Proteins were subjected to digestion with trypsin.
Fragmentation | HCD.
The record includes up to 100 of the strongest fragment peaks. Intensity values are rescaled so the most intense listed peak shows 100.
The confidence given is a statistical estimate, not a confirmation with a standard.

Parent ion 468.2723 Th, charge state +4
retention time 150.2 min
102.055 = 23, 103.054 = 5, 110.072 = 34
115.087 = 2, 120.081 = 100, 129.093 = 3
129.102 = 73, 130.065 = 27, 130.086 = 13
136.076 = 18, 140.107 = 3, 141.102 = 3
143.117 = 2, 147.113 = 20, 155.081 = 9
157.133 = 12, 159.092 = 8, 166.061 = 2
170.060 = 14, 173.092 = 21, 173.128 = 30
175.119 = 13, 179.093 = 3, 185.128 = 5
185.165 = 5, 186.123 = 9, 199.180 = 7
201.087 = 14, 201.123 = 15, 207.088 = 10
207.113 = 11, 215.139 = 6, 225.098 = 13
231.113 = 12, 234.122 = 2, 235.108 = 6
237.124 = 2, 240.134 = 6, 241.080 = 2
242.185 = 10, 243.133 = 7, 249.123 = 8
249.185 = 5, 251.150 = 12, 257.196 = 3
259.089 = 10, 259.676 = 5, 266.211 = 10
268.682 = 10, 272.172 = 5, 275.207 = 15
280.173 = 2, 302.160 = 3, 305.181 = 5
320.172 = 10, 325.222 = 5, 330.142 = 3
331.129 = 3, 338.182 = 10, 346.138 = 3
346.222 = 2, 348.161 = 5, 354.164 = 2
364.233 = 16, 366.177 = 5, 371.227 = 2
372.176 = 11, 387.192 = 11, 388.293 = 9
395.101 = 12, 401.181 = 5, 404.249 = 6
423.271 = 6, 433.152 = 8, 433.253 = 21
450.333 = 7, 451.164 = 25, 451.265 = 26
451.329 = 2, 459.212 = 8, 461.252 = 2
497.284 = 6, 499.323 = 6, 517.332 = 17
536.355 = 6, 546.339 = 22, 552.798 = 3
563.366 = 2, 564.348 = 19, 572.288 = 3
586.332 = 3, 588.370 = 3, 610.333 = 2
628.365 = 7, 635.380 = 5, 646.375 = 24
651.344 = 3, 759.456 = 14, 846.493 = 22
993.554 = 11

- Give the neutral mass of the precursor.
  1869.060 Da, calculated as (m/z − 1.00728) × 4.

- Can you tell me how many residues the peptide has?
  The peptide is 16 residues long.

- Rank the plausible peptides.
  IIHSLIAEFSLEELKK
Posterior probability: 0.98
Other contenders: -

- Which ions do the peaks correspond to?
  {"y1": 147.113, "y2": 275.207, "y3": 388.293, "y4": 517.332, "y5": 646.375, "y6": 759.456, "y7": 846.493, "y8": 993.554, "y8^2+": 497.284, "y15^3+": 586.332, "b3": 364.233, "b4": 451.265, "b5": 564.348, "y1-18": 129.102, "y1-17": 130.086, "y2-18": 257.196, "y4-18": 499.323, "y5-18": 628.365, "y6-18^2+": 371.227, "y9-18^2+": 552.798, "b3-18": 346.222, "b4-18": 433.253, "b5-18": 546.339, "a2": 199.180, "a4": 423.271, "a5": 536.355, "internal-IHS-18": 320.172, "internal-IHS": 338.182, "internal-LEE-18": 354.164, "internal-LEE": 372.176, "immonium E": 102.055, "immonium H": 110.072, "immonium F": 120.081}

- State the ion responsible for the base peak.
  m/z 120.081 represents immonium F, namely the immonium ion of phenylalanine.

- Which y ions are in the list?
  y1, y2, y3, y4, y5, y6, y7, y8 and y15.

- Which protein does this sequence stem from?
  Sterile alpha motif domain-containing protein 9 (SAMD9, Q5K651), residues 983 to 998.

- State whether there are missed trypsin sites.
  The sequence shows 1: after K15.